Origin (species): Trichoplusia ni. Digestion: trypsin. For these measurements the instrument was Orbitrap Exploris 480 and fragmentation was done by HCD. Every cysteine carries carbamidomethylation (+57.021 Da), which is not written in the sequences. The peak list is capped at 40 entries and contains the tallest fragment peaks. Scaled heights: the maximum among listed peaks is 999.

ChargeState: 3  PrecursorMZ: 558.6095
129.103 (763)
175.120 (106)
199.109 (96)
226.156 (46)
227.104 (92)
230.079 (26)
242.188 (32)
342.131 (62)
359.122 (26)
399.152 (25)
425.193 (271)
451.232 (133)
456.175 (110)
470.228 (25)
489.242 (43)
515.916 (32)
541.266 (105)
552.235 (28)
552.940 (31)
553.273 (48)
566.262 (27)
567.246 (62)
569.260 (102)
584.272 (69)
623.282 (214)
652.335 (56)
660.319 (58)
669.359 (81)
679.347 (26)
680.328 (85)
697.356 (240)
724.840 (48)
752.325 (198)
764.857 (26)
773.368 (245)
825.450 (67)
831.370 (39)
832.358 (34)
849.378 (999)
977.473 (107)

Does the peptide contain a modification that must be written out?
No reportable modification.

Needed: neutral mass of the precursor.
Neutral mass = 3 × (m/z − 1.00728) = 1672.807 Da.

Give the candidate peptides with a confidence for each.
KPEDNLKPEGDFER, probability 99%

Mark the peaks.
y1 at 175.120, y3 at 451.232, y4 at 566.262, y5 at 623.282, y6 at 752.325, y7 at 849.378, y7 2+ at 425.193, y8 at 977.473, y8 2+ at 489.242, y11 2+ at 660.319, y12 2+ at 724.840, y13 2+ at 773.368, y13 3+ at 515.916, b2 at 226.156, b4 at 470.228, b5 at 584.272, b6 at 697.356, b7 at 825.450, y7-H2O at 831.370, y7-NH3 at 832.358, y13-NH3 2+ at 764.857, b4-NH3 2+ at 227.104, b5-NH3 at 567.246, b6-H2O at 679.347, b6-NH3 at 680.328, a6 at 669.359, parent-NH3 3+ at 552.940, internal-DN at 230.079, internal-LK at 242.188, internal-PED at 342.131, internal-EDN at 359.122, internal-PEGD at 399.152, internal-PEDN at 456.175, internal-PEDNL at 569.260, parent-NH3 3+ M+1 at 553.273